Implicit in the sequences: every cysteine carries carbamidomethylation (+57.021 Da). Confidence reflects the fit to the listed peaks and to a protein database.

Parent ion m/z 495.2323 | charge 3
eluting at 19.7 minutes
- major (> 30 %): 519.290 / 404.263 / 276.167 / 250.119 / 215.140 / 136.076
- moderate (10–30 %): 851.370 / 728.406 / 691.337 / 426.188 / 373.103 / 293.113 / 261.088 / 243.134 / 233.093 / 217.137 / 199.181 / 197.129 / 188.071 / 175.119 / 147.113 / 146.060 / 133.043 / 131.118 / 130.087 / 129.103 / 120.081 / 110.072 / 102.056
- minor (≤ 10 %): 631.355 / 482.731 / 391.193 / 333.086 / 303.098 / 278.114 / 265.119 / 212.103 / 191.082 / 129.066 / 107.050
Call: NYELLCGDN(+0.98)TRK
Confidence: very strong
Precursor error: -1.5 ppm
Protein's organism: Bos taurus
Observed mass: 1482.675 Da
Ions assigned:
102.056  imm E
129.103  y1-H2O
130.087  y1-NH3
133.043  imm C(cam)
136.076  imm Y
147.113  y1
215.140  internal EL-CO
243.134  internal EL
250.119  a2
261.088  b2-NH3
265.119  internal YE-CO
278.114  b2
293.113  internal YE
333.086  internal CGD
404.263  y3
426.188  y7^2
482.731  y8^2
519.290  y4
691.337  y6
851.370  y7

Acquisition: Source species: Homo sapiens. The peptides come from proteins digested with trypsin. Instrument used: Q Exactive. Fragmentation used: HCD.